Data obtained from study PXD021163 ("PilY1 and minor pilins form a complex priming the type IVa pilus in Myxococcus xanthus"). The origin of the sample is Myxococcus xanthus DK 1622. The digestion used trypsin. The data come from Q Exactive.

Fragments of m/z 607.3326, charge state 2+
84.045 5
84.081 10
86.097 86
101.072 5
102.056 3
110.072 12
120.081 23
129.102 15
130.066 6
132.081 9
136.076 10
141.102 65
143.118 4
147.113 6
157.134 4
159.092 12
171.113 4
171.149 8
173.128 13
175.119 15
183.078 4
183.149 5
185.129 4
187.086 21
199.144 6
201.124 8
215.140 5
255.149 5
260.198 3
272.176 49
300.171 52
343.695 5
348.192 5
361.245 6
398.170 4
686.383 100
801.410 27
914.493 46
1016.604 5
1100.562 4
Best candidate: LWLDPTELAR
Certainty: confident
Other contenders: none
Theoretical neutral mass: 1212.6503 Da
Matched intensity: 60%
Bonds covered: 4 of 9
Protein's organism: Myxococcus xanthus
Measured neutral mass: 1212.651 Da
Order not shown by the fragments: L1-W2, P5-A9
Peaks accounted for: y6+ = 686.383; imm. L/I = 86.097; b2+ = 300.171; a2+ = 272.176; y8+ = 914.493; y7+ = 801.410; y1+ = 175.119; imm. W = 159.092; imm. E-H2O = 84.045; y6++ = 343.695; int LA = 185.129; int LA-CO = 157.134; imm. E = 102.056